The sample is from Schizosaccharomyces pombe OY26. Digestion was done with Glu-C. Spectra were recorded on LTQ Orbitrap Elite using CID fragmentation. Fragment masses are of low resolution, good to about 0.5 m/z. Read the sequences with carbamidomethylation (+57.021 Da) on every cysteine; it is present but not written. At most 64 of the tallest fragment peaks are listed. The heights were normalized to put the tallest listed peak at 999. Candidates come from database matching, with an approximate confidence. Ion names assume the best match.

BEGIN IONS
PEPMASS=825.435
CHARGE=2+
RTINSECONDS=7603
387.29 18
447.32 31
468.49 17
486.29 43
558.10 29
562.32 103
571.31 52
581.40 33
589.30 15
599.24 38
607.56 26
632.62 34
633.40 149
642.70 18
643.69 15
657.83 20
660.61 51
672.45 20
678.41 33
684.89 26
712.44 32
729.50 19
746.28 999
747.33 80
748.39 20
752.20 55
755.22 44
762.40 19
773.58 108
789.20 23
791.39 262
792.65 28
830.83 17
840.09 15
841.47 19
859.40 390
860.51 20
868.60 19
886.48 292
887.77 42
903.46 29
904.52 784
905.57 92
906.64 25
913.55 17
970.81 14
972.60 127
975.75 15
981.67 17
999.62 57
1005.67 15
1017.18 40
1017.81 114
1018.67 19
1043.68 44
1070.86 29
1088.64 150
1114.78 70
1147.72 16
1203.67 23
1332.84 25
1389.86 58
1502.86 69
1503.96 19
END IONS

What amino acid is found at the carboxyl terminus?
E, that is, glutamate.

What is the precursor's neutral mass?
It is 1648.855 Da, since (m/z − 1.00728) × 2 gives that value.

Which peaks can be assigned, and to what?
447.32: y4; 562.32: y5; 633.40: y6; 746.28: y7; 859.40: y8; 972.60: y9; 1043.68: y10; 1114.78: y11; 607.56: b6; 678.41: b7; 791.39: b8; 904.52: b9; 1017.81: b10; 1088.64: b11; 1203.67: b12; 1332.84: b13; 1389.86: b14; 1502.86: b15; 773.58: b8-H2O; 886.48: b9-H2O; 999.62: b10-H2O; 1070.86: b11-H2O; 747.33: y7 13C; 860.51: y8 13C; 905.57: b9 13C; 1018.67: b10 13C; 1503.96: b15 13C

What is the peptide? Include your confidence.
1. LATSYAALILADEGIE (0.99)

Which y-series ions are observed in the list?
y4, y5, y6, y7, y8, y9, y10 and y11.